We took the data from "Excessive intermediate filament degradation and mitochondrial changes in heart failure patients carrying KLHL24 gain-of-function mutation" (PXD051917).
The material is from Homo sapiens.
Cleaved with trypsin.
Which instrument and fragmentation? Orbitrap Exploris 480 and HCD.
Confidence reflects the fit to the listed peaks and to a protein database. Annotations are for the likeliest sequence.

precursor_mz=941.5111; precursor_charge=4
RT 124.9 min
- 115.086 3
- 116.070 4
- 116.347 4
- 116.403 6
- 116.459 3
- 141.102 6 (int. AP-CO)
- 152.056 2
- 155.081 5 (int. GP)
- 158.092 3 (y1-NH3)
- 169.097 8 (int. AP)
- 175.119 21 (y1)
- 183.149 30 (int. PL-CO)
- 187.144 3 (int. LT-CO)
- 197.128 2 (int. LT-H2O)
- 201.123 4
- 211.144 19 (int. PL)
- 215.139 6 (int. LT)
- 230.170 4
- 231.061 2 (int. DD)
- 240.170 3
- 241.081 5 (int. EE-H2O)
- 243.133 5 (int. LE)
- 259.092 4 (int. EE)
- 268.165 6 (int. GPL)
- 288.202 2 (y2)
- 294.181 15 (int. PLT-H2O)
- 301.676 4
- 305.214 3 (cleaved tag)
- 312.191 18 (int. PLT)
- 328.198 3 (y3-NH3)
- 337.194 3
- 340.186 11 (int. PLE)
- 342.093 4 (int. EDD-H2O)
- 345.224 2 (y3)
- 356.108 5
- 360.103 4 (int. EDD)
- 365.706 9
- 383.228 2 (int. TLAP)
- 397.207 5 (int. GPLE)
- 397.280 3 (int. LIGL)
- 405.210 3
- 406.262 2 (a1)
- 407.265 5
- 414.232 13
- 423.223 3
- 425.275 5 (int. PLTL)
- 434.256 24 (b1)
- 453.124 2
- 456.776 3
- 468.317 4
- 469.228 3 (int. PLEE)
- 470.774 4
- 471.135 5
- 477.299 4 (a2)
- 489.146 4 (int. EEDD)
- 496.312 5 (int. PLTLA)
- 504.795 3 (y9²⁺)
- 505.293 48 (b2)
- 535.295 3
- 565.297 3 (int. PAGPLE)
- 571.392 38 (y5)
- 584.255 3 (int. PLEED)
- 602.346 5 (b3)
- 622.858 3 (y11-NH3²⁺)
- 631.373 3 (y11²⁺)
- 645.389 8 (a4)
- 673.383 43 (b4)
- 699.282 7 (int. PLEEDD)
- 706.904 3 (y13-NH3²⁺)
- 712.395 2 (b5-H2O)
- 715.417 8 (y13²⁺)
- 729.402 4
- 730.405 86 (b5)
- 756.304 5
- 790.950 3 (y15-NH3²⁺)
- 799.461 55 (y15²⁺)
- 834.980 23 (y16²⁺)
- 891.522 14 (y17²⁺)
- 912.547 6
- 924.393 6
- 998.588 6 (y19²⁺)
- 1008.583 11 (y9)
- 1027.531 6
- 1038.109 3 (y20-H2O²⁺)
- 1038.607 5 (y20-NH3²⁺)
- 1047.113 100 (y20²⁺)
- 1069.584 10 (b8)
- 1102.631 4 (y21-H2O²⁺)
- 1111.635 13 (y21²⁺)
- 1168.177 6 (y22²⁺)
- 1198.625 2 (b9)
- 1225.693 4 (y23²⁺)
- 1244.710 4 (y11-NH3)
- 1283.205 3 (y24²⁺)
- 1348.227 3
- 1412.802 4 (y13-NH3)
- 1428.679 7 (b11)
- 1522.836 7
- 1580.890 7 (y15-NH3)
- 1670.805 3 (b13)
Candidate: (+304.21)-EAPAGPLEEDDLEPLTLAPAPAPRPPQDLIGLR, 0.99
PTMs: a TMTpro tag on the N-terminus | Chemical formula: C162[13C]7H273N41[15N]2O53 | Calculated mass: 3762.0164 Da | Precursor mass error: -0.3 ppm | Cleavages seen: 22 of 32 | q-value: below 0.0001 | Protein match: Symplekin (SYMPK, Q92797) | Location: 1110-1142 | Taxon: Homo sapiens | Observed mass: 3762.015 Da | Residues the ladder does not order: P6-E8, L15-T16, P19-A20, P21-A22, P23-R24, P25-D28